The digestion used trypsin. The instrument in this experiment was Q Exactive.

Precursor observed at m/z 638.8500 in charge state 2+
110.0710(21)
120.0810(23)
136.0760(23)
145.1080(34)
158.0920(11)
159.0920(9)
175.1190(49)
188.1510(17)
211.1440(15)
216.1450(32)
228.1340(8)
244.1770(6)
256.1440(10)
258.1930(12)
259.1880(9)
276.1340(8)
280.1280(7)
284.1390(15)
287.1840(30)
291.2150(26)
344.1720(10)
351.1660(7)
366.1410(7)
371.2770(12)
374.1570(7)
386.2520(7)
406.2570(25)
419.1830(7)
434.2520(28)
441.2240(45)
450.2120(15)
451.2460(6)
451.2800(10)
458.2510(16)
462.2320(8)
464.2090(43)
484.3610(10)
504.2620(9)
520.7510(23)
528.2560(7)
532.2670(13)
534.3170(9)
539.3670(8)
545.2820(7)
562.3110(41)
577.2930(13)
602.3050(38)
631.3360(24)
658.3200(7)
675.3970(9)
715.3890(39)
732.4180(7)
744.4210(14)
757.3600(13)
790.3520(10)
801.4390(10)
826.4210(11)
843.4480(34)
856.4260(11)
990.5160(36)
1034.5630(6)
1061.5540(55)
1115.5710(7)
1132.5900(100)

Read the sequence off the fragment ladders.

Precursor m/z = 638.8500, charge = 2+, neutral mass = 1275.685 Da.

y ladder from the C-terminus, baseline water + proton = 19.018:
y1 175.1190: +156.1012 = R
y3 458.2510: +283.1320 = maybe P + W; order not shown
y4 545.2820: +87.0310 = S
y5 602.3050: +57.0230 = G
y6 715.3890: +113.0840 = L/I
y7 843.4480: +128.0590 = Q
y8 990.5160: +147.0680 = F
y9 1061.5540: +71.0380 = A
MH+ - last y ion: 215.14 = A with the terminal +144.10

b series, read from the N-terminus, starting from a proton (1.007):
b1 216.1450: +215.1377 = A with the terminal +144.10
b2 287.1840: +71.0390 = A
b3 434.2520: +147.0680 = F
b4 562.3110: +128.0590 = Q
b5 675.3970: +113.0860 = L/I
b6 732.4180: +57.0210 = G

These singly charged ions give only part of the sequence: [+144.1021]-AAFQLGS[283.1320]R. Any L could be I.

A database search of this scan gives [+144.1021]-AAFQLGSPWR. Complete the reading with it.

Gap 283.1320 -> PW (283.132)
The whole peptide comes to 1275.685 Da, against 1275.685 measured.

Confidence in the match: 0.99
Peak labels:
ion	m/z
y9	1061.55
y1	175.12
y3-NH3	441.22
b4	562.31
y6	715.39
y5	602.31
y8	990.52
y7	843.45
whole tag	145.11
b1	216.15
b2	287.18
b3	434.25
a3	406.26
immonium F	120.08
a1	188.15
y3	458.25
int. PW	284.14
y7-NH3	826.42
y1-NH3	158.09
int. PW-CO	256.14
b7-H2O	801.44
y2-NH3	344.17
a2	259.19
b5	675.40
immonium W	159.09
a4	534.32
int. FQ	276.13
b6	732.42
y4-NH3	528.26
y4	545.28